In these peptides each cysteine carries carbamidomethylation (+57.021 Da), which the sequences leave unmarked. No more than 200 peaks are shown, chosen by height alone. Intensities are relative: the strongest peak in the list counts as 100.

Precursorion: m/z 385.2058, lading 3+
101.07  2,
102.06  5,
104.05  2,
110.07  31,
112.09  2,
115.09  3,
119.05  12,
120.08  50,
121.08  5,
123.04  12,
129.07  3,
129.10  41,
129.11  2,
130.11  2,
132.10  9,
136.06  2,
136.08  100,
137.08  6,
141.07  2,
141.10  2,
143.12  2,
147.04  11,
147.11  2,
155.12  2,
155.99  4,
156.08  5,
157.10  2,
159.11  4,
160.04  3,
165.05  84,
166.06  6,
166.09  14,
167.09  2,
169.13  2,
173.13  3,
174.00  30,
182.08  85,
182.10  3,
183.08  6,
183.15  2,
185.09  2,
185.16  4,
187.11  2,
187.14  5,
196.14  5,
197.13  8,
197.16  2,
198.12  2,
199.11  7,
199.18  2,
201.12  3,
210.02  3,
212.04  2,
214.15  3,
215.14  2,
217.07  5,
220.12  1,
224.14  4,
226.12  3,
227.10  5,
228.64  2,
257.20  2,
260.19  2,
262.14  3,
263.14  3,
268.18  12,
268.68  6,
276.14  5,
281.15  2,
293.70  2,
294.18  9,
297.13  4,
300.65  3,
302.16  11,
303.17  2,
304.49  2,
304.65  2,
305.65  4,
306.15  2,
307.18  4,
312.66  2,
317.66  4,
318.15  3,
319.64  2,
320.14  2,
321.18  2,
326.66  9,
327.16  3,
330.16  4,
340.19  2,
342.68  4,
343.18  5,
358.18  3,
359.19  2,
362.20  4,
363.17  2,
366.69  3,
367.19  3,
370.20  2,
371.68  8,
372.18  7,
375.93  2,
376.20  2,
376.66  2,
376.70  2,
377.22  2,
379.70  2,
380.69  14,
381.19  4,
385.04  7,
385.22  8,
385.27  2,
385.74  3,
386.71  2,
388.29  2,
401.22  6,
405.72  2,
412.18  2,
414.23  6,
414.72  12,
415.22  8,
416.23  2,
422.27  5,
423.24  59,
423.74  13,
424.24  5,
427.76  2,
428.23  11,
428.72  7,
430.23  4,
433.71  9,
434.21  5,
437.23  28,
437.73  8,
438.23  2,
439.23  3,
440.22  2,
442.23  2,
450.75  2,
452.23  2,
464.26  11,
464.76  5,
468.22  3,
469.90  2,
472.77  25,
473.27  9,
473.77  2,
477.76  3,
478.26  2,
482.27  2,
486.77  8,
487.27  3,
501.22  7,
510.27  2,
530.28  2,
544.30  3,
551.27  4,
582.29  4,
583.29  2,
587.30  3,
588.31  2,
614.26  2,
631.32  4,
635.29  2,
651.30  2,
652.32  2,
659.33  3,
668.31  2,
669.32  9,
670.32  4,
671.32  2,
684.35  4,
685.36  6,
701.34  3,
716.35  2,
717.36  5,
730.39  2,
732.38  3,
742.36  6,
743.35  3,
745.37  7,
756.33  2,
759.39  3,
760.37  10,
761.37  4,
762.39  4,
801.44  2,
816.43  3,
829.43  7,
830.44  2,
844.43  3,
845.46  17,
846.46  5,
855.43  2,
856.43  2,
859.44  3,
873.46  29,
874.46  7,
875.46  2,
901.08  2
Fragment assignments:
182.08	y(1) +Y
281.15	y(2) +V
530.28	b(4)
659.33	b(5) +E
760.37	b(6) +T
380.69	b(6)++
873.46	b(7) +L
437.23	b(7)++
486.77	b(8)++ +V
263.14	y(2)-H2O
226.12	b(2)-NH3
743.35	b(6)-NH3
371.68	b(6)-H2O++
372.18	b(6)-NH3++
856.43	b(7)-NH3
428.23	b(7)-H2O++
428.72	b(7)-NH3++
477.76	b(8)-H2O++
732.38	a(6)
845.46	a(7)
102.06	Imm-E
104.05	Imm-M
112.09	Imm-R-NH3
129.11	Imm-R
136.08	Imm-Y
137.08	Imm-Y iso1
183.08	y(1) iso1
381.19	b(6)++ iso1
437.73	b(7)++ iso1
478.26	b(8)-H2O++ iso1
487.27	b(8)++ iso1
761.37	b(6) iso1
874.46	b(7) iso1
875.46	b(7) iso2
Peptide: KNMRETLVY
Match probability: 0.95
Close rivals: none found
Mods: none; Monoisotopic mass: 1152.5961 Da; Share of listed intensity explained: 30%; Cleavages seen: 5 of 8; Stretches of unproven order: K1-R4

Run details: In terms of species, the sample is from Homo sapiens. Recorded for this sample: material: prefrontal cortex, sarkosyl-insoluble filament extract; clinical group: FTLD-TDP type C; extract: sarkosyl-insoluble, chymotrypsin digest; fraction: 2. Digestion was done with chymotrypsin. Peptides were fragmented with HCD and the spectra were recorded on Q Exactive Plus.